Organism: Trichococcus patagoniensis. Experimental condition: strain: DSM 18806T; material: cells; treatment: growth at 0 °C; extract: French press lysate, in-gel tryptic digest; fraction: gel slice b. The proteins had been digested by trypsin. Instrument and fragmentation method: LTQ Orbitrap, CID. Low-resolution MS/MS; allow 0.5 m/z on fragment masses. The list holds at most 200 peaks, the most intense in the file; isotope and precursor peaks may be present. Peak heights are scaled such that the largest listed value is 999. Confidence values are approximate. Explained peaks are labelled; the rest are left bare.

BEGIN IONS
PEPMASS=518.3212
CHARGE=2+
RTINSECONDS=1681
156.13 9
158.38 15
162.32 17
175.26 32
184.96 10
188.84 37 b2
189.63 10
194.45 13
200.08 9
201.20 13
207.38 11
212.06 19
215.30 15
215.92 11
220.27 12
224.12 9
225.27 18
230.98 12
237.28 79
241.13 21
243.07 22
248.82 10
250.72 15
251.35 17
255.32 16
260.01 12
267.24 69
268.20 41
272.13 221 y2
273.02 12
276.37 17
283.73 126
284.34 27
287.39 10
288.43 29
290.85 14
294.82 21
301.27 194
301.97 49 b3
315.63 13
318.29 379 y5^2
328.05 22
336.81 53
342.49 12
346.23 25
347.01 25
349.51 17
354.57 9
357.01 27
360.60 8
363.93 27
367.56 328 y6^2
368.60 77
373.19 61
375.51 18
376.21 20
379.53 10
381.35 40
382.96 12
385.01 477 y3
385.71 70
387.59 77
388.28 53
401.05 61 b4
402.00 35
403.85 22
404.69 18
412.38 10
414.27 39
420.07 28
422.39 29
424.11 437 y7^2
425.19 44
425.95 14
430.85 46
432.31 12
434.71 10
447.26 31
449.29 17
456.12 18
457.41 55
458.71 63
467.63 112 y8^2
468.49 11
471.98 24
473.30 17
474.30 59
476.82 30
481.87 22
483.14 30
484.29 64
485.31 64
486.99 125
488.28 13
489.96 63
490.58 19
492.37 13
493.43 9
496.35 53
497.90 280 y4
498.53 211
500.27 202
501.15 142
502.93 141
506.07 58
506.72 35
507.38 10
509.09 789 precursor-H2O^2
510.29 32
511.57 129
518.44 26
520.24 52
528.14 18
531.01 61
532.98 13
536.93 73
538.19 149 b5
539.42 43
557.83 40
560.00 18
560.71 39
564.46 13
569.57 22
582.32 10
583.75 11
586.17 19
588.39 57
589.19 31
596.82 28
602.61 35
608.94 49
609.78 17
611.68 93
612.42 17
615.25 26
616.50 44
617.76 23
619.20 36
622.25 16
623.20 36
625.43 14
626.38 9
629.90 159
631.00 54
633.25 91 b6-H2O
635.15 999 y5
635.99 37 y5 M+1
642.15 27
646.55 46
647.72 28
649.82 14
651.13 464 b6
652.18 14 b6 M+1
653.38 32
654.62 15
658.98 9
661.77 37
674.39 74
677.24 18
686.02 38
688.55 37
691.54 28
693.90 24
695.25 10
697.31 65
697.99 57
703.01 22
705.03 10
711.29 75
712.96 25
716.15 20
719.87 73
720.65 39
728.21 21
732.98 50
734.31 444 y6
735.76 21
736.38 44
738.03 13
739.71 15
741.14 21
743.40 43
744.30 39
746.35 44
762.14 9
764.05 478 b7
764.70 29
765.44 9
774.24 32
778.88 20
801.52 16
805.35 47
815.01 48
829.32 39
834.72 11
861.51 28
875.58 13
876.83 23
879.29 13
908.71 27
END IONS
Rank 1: TSLVHLIPR
Conf.: very strong
Could also be: none close
Precursor error: +4.0 ppm
Bond coverage: 7 of 8
From protein: ATP-binding cassette subfamily B protein (C8U37_103189, A0A2T5IPT7)
Protein positions: 374-382
Observed mass: 1034.628 Da
Order not shown by the fragments: P8-R9